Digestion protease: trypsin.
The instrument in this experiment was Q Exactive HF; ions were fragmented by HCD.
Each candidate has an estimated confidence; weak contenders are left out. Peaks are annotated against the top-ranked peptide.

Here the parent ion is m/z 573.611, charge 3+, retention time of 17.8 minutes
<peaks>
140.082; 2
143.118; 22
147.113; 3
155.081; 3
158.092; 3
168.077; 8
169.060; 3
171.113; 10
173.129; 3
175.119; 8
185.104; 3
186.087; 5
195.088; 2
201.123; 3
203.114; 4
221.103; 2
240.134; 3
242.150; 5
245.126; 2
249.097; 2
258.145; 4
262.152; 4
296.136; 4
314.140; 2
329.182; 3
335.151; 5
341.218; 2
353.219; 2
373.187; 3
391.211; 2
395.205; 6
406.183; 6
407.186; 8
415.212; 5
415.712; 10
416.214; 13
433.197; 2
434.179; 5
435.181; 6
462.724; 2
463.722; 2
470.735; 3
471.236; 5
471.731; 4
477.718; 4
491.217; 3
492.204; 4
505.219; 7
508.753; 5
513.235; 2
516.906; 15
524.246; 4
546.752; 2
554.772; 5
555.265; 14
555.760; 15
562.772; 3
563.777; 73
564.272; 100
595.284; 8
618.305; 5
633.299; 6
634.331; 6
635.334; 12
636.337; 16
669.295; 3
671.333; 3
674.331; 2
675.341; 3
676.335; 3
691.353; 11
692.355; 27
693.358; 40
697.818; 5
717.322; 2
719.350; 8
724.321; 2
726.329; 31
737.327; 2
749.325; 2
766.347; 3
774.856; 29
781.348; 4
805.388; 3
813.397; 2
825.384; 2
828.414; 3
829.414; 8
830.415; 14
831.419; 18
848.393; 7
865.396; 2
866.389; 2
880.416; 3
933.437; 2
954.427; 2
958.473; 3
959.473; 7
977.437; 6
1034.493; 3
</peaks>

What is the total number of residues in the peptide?
Peptide length = 17 residues.

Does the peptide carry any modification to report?
No modifications to list.

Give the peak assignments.
- 726.329: y14^2
- 774.856: y15^2
- 143.118: a2
- 516.906: y15^3
- 171.113: b2
- 175.119: y1
- 595.284: y5
- 633.299: y12^2
- 977.437: y9-H2O
- 395.205: y3
- 697.818: y13^2
- 781.348: y7
- 524.246: y4
- 880.416: y8
- 562.772: b12^2
- 158.092: y1-NH3
- 766.347: y15-NH3^2
- 717.322: y14-H2O^2
- 724.321: y6

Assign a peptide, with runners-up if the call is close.
GIPGEGRGDVGEAEYGR
Match confidence: 0.99